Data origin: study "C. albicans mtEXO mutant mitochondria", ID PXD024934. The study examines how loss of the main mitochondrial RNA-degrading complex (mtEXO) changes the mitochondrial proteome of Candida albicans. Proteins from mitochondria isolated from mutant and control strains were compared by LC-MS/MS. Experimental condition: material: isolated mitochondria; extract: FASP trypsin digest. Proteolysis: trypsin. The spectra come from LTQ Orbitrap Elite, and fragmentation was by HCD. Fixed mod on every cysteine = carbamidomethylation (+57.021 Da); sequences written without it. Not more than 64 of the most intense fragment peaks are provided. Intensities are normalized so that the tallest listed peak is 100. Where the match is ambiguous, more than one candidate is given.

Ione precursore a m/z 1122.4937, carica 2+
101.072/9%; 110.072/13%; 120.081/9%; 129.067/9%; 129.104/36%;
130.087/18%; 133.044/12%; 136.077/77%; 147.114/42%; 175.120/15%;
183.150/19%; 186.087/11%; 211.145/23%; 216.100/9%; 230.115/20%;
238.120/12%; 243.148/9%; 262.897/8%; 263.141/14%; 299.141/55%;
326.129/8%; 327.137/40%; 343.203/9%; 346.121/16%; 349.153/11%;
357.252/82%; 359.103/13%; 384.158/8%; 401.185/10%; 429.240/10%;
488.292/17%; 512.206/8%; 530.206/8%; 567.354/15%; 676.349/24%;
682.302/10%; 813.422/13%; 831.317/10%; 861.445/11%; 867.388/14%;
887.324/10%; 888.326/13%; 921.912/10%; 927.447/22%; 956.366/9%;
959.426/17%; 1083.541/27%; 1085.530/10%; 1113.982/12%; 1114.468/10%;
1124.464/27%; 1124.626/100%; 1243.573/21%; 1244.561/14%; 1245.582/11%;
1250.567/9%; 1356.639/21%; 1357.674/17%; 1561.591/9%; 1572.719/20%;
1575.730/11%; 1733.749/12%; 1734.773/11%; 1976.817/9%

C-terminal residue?
Residue: lysine (K).

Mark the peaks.
y1 +K	147.114
y3 +PI	357.252
y4 +M	488.292
y6 +GM	676.349
y7 +H	813.422
y8 +N	927.447
y10 +GV	1083.541
y11 +C	1243.573
y12 +L	1356.639
y14 +SE	1572.719
y17++ +GQC	959.426
b2 +YY	327.137
b3 +G	384.158
b4 +Q	512.206
b7 +CSE	888.326
y1-H2O	129.104
y1-NH3	130.087
y16-H2O++	921.912
a2	299.141
parent-NH3++	1113.982
internal PI-CO	183.150
internal GQ	186.087
internal PI	211.145
internal HGM	326.129
internal GQC	346.121
internal YGQ	349.153
Q immonium	101.072
H immonium	110.072
C(cam) immonium	133.044
Y immonium	136.077

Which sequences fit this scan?
YYGQCSELCGVNHGMMPIK, very high, 99%

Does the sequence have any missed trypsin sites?
No.

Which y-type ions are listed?
y1, y3, y4, y6, y7, y8, y10, y11, y12, y14 and y17.